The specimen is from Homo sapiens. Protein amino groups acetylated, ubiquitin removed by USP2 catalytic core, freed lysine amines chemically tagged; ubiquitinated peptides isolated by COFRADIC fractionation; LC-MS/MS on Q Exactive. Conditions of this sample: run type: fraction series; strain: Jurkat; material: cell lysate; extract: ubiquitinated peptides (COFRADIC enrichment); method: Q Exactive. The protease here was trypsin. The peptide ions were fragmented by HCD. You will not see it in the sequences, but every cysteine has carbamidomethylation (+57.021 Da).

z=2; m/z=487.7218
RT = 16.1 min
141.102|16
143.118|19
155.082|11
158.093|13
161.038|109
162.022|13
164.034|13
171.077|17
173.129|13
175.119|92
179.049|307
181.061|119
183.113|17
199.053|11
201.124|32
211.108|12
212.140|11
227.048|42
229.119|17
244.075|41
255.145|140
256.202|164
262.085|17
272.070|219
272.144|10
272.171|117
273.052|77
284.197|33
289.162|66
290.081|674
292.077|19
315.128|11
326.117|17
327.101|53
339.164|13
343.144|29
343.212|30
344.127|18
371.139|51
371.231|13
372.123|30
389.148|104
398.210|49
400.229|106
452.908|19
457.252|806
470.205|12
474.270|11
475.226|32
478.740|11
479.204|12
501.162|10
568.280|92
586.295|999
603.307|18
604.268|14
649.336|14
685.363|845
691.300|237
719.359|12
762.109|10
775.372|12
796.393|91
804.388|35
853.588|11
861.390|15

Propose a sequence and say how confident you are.
1) CQ(+0.98)VEGGAPR	very strong

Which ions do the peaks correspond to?
y1-NH3 = 158.09 | y1 = 175.12 | internal Q(+0.98)V-CO = 201.12 | internal Q(+0.98)V = 229.12 | y2-NH3 = 255.15 | a2 = 262.09 | b2-H2O = 272.07 | y2 = 272.17 | b2-NH3 = 273.05 | b2 = 290.08 | internal EGGA = 315.13 | y3 = 343.21 | b3-H2O = 371.14 | b3-NH3 = 372.12 | b3 = 389.15 | y4 = 400.23 | y5 = 457.25 | parent-NH3++ = 479.20 | b4-NH3 = 501.16 | y6-H2O = 568.28 | y6 = 586.30 | y7 = 685.36 | y8-H2O = 796.39

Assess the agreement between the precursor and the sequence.
Theory gives m/z 487.7216; the error is then +0.3 ppm.

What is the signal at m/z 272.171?
m/z: 272.171 | Ion: y2 | Description: the last 2 residues (PR), charge 1+

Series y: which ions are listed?
y1, y2, y3, y4, y5, y6 and y7.

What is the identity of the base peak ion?
What appears at m/z 586.295 is y6, namely the last 6 residues (EGGAPR), charge 1+.